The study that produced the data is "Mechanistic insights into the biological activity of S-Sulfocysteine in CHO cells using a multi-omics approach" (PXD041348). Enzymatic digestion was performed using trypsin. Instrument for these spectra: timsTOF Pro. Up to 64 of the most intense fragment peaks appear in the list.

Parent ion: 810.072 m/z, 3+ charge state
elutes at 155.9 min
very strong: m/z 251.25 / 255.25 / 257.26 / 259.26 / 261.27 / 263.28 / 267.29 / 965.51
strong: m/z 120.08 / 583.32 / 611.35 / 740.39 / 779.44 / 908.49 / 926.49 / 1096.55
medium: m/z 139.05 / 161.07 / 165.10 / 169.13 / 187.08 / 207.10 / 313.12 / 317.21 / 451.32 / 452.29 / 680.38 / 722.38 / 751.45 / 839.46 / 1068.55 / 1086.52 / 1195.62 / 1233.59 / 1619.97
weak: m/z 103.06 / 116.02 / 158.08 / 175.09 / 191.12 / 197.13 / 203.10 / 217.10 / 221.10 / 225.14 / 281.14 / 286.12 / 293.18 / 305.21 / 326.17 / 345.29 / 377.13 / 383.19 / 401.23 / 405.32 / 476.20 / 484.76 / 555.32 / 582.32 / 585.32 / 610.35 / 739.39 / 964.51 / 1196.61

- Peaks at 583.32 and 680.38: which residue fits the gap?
  The difference is 97.06, which corresponds to proline (P), residue mass 97.05.

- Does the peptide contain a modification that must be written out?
  Yes, namely a TMTpro tag on the N-terminus, carbamidomethylation on C10, carbamidomethylation on C14 and a TMTpro tag on K15.

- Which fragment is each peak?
    451.32 y1 +K[TMTpro]
  611.35 y2 +C[Carbamidomethyl]
  740.39 y3 +E
  839.46 y4 +V
  926.49 y5 +S
  1086.52 y6 +C[Carbamidomethyl]
  1233.59 y7 +F
  452.29 b1 +[TMTpro]-F
  583.32 b2 +M
  680.38 b3 +P
  779.44 b4 +V
  908.49 b5 +E
  965.51 b6 +G
  1096.55 b7 +M
  1195.62 b8 +V
  722.38 y3-H2O
  555.32 a2
  751.45 a4
  1068.55 a7
  169.13 int. PV-CO
  197.13 int. PV
  326.17 int. PVE
  120.08 Imm-F

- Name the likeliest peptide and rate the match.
  [TMTpro]-FMPVEGMVFC[Carbamidomethyl]SVEC[Carbamidomethyl]K[TMTpro], very high